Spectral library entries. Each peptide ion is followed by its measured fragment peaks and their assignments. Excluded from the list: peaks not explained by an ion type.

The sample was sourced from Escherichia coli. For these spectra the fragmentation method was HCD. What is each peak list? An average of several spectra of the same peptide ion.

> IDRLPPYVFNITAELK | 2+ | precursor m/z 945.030
130.087 ... 32% y1-NH3,
147.114 ... 63% y1,
173.093 ... 12% int TA,
201.089 ... 9% int AE,
215.141 ... 10% int IT,
242.188 ... 14% y2-H2O,
260.199 ... 100% y2,
262.121 ... 15% int FN,
302.137 ... 18% int TAE,
368.195 ... 13% b3-NH3,
371.232 ... 29% y3-H2O,
385.222 ... 51% b3,
389.242 ... 24% y3,
457.247 ... 7% int PPYV,
460.280 ... 33% y4,
470.313 ... 12% a4,
477.777 ... 17% b8²⁺,
498.307 ... 51% b4,
551.312 ... 19% b9²⁺,
561.328 ... 41% y5,
595.358 ... 11% b5,
608.334 ... 47% b10²⁺,
664.876 ... 28% b11²⁺,
674.416 ... 10% y6,
696.386 ... 18% y12²⁺,
706.396 ... 21% b12-H2O²⁺,
715.401 ... 22% b12²⁺,
741.913 ... 22% b13-H2O²⁺,
750.918 ... 11% b13²⁺,
788.457 ... 12% y7,
806.934 ... 7% b14-NH3²⁺,
815.441 ... 23% b14²⁺,
830.981 ... 53% y14²⁺,
855.478 ... 26% b7,
926.554 ... 14% a8,
935.525 ... 18% y8,
936.528 ... 33% prec-NH3²⁺,
954.548 ... 62% b8,
1034.600 ... 7% y9,
1073.623 ... 8% a9,
1101.616 ... 33% b9,
1215.661 ... 46% b10,
1300.752 ... 28% a11,
1328.748 ... 31% b11,
1391.766 ... 44% y12,
1401.783 ... 15% a12,
1429.793 ... 21% b12,
1472.841 ... 14% a13,
1500.834 ... 25% b13,
1504.858 ... 10% y13,
1601.882 ... 19% a14,
1629.875 ... 88% b14,
1714.968 ... 10% a15,
1742.965 ... 25% b15
Match probability: 99%

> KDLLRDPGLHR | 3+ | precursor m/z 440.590
101.108 ... 8% a1,
110.072 ... 58% Imm-H,
112.087 ... 7% Imm-R-NH3,
158.092 ... 10% y1-NH3,
175.119 ... 69% y1,
226.118 ... 11% b2-H2O,
227.102 ... 8% b2-NH3,
290.172 ... 23% y5²⁺,
362.703 ... 10% b6-NH3²⁺,
434.915 ... 21% prec-NH3³⁺,
482.281 ... 21% y4,
538.820 ... 42% y9²⁺,
579.336 ... 70% y5,
587.822 ... 8% y10-NH3²⁺,
596.334 ... 100% y10²⁺,
741.428 ... 7% b6
Match probability: 99%